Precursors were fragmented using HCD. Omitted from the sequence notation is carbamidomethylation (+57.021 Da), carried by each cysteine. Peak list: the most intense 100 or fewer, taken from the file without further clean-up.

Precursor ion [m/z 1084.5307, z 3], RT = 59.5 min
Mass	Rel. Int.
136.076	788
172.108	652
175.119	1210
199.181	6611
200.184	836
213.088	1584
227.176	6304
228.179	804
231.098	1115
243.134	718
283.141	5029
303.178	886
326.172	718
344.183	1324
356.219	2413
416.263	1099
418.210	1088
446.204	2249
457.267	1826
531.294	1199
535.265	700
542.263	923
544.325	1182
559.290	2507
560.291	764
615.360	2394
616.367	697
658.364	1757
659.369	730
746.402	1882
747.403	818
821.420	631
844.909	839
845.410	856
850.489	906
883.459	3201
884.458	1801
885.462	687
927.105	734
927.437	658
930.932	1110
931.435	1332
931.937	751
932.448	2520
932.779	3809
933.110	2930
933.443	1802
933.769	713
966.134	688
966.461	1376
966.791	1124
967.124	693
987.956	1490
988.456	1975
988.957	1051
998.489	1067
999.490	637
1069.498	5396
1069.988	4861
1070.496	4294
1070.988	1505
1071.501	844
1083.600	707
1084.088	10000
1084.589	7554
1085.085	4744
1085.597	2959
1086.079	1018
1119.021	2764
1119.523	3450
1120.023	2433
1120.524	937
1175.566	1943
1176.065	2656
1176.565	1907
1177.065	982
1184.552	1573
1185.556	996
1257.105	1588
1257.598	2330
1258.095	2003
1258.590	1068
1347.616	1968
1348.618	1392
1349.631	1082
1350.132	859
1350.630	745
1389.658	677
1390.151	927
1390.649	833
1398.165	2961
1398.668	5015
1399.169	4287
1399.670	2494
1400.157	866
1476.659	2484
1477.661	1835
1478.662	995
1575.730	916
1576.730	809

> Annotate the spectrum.
mz,ion
175.119,y1
303.178,y2
416.263,y3
544.325,y4
615.360,y5
746.402,y6
883.459,y7
998.489,y8
535.265,y9²⁺
1184.552,y10
1347.616,y11
1476.659,y12
1575.730,y13
844.909,y14²⁺
930.932,y16²⁺
987.956,y17²⁺
1069.498,y18²⁺
1119.021,y19²⁺
1175.566,y20²⁺
1257.105,y21²⁺
1398.165,y24²⁺
227.176,b2
356.219,b3
457.267,b4
1389.658,y24-NH3²⁺
199.181,a2
213.088,internal ET-H2O
231.098,internal ET
243.134,internal LE
283.141,internal PGQ
326.172,internal LET-H2O
344.183,internal LET
446.204,internal PGQY
559.290,internal PGQYL
136.076,imm. Y
200.184,a2 13C
228.179,b2 13C
560.291,internal PGQYL 13C
616.367,y5 13C
747.403,y6 13C
845.410,y14²⁺ 13C
884.458,y7 13C
885.462,y7 13C2
931.435,y16²⁺ 13C
931.937,y16²⁺ 13C2
988.456,y17²⁺ 13C
988.957,y17²⁺ 13C2
999.490,y8 13C
1119.523,y19²⁺ 13C
1120.023,y19²⁺ 13C2
1120.524,y19²⁺ 13C3
1176.065,y20²⁺ 13C
1176.565,y20²⁺ 13C2
1177.065,y20²⁺ 13C3
1185.556,y10 13C
1257.598,y21²⁺ 13C
1258.095,y21²⁺ 13C2
1258.590,y21²⁺ 13C3
1348.618,y11 13C
1349.631,y11 13C2
1350.630,y11 13C3
1390.151,y24-NH3²⁺ 13C
1390.649,y24-NH3²⁺ 13C2
1398.668,y24²⁺ 13C
1399.169,y24²⁺ 13C2
1399.670,y24²⁺ 13C3
1477.661,y12 13C
1478.662,y12 13C2
1576.730,y13 13C

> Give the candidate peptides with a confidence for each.
LLETPGQYLVYNGDLVEYDADHMAQLQR (high)

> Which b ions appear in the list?
b2, b3 and b4.

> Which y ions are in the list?
y1, y2, y3, y4, y5, y6, y7, y8, y9, y10, y11, y12, y13, y14, y16, y17, y18, y19, y20, y21 and y24.

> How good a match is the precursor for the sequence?
Calculation gives m/z 1084.5274, hence an error of +3.0 ppm.